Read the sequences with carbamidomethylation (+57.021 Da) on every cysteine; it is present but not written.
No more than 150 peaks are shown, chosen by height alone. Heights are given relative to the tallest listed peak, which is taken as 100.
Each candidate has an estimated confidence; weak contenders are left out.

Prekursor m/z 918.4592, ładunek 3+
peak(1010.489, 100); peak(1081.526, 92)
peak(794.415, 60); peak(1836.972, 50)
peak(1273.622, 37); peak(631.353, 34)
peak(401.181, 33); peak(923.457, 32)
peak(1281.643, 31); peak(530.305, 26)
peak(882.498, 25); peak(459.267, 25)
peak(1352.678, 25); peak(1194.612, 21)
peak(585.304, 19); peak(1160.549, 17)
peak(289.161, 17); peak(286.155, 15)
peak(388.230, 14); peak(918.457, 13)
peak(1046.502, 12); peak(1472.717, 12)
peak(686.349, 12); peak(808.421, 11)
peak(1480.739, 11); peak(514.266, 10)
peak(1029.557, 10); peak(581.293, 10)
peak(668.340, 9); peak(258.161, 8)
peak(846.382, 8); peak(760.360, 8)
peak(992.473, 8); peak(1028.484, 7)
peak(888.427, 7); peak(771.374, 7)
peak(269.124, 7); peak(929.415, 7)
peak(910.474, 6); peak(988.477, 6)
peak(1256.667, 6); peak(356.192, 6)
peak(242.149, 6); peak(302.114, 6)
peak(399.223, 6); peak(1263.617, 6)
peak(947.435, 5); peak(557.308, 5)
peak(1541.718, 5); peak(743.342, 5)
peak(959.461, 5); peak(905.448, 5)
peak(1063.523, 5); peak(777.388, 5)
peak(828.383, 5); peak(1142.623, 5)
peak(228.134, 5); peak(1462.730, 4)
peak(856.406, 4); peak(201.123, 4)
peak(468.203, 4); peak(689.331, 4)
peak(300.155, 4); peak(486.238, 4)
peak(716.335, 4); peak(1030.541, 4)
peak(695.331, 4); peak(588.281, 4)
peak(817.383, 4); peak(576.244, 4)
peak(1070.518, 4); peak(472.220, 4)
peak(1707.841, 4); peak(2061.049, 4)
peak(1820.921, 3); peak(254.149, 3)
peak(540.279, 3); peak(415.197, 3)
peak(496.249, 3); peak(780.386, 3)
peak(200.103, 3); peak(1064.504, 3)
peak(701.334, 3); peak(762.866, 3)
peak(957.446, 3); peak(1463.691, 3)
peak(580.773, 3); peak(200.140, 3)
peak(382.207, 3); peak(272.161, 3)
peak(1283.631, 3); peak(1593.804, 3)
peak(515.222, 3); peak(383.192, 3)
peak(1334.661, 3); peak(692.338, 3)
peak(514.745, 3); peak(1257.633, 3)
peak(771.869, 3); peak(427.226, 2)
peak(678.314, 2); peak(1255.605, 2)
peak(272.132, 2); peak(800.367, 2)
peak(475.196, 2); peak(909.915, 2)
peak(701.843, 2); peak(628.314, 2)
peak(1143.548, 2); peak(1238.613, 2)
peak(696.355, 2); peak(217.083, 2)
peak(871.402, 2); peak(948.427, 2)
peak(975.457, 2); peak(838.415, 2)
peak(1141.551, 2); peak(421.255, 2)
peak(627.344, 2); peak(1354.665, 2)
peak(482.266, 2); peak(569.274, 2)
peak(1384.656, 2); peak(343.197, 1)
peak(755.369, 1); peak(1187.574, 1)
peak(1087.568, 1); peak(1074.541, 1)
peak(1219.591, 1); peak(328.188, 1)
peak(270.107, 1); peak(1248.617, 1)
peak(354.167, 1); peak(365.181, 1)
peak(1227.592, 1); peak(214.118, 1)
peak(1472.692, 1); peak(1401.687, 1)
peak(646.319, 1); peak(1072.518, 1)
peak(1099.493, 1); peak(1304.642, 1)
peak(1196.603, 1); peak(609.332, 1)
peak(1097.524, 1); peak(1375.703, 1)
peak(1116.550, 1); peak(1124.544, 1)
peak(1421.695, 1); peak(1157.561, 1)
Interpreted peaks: 1010.489 y9, 1081.526 y10, 794.415 y7, 1273.622 b11, 631.353 y6, 401.181 b3, 923.457 y8, 1281.643 y12, 530.305 y5, 459.267 y4, 1352.678 y13, 1194.612 y11, 585.304 b5, 1160.549 b10, 289.161 y2, 286.155 b2, 388.230 y3, 918.457 p³⁺, 1046.502 b9, 1472.717 b13, 686.349 b6, 1480.739 y14, 514.266 b4, 668.340 b6-H2O, 258.161 a2, 846.382 b7, 992.473 y9-H2O, 1028.484 b9-H2O, 929.415 b8-H2O, 356.192 int(NLQ), 242.149 int(LQ), 302.114 int(WD), 947.435 b8, 557.308 a5, 905.448 y8-H2O, 1063.523 y10-H2O, 777.388 y7-NH3, 228.134 int(NL), 1462.730 y14-H2O, 201.123 int(TV), 300.155 int(DLA), 486.238 int(WDLA), 254.149 int(ASL-H2O), 415.197 int(WDL), 200.103 int(QA), 1064.504 y10-NH3, 200.140 int(NL-CO), 272.161 int(ASL), 1334.661 y13-H2O, 1255.605 b11-H2O, 272.132 y2-NH3, 475.196 int(CTVN), 217.083 int(SE), 1384.656 b12-NH3, 343.197 int(ASLA), 214.118 int(VN), 1401.687 b12
Best match: VWDLATCTVNLQASLASEYTAAVNR
Match confidence: high, 99%
Formula: C119H189N33O40S | Monoisotopic mass: 2752.3490 Da | Bonds covered: 22 of 24 | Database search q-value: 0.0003 | Precursor neutral mass: 2752.356 Da | Stretches of unproven order: V1-W2, N24-R25

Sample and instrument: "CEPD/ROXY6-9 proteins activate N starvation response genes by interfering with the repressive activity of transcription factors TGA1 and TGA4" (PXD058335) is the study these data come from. Sample origin: Arabidopsis thaliana. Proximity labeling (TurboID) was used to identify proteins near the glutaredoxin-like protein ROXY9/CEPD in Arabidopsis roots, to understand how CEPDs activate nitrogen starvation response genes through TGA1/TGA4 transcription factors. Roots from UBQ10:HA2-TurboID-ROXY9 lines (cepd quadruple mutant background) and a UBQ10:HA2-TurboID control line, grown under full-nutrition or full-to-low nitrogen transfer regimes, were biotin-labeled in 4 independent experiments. The sample: strain: Col-0; material: root; treatment: biotin 150 µM, 1 h; extract: streptavidin pull-down of biotinylated proteins. Digestion was done with trypsin. Instrument used: Q Exactive HF. Fragments with a clear isotope pattern were recalculated as singly charged ions.